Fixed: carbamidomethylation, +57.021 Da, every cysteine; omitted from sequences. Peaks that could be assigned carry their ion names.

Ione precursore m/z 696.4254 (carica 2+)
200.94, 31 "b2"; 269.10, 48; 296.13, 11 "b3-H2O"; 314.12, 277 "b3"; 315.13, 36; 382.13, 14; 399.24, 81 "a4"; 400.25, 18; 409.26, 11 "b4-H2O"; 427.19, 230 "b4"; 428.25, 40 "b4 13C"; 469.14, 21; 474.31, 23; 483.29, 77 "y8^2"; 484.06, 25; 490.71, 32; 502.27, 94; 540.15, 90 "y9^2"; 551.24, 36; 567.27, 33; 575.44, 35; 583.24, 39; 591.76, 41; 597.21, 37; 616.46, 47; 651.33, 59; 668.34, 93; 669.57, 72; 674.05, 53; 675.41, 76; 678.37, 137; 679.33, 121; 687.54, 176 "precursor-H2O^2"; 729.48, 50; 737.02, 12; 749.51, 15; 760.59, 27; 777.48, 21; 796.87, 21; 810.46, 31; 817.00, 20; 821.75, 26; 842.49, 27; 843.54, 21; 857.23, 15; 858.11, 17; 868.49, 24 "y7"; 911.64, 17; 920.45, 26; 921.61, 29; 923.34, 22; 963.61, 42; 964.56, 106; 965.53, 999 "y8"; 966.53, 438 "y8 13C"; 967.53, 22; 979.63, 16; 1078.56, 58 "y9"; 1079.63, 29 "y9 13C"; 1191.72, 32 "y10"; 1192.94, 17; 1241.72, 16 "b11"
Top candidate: SLLIPYLDNLVK[+4.0251]
Confidence in the match: confident
Calculated monoisotopic mass: 1390.8374 Da
Error: -0.8 ppm
Cleavages seen: 5 of 11
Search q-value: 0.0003
Protein: Importin-5 (IPO5, O00410)
Position in protein: 476-487
Taxon: Homo sapiens

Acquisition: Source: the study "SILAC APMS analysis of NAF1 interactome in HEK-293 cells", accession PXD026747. Origin (species): Homo sapiens. SILAC (light/medium/heavy) GFP-Trap IP, SDS-PAGE, ten gel slices, in-gel trypsin digestion, nanoLC on LTQ Orbitrap Elite, CID in ion trap. Experimental condition: strain: Flp-In T-REx 293; material: cells; time: 3 h induction. For digestion, trypsin was used. Spectrometer: LTQ Orbitrap Elite. The fragment scans are low resolution (about ±0.5 m/z).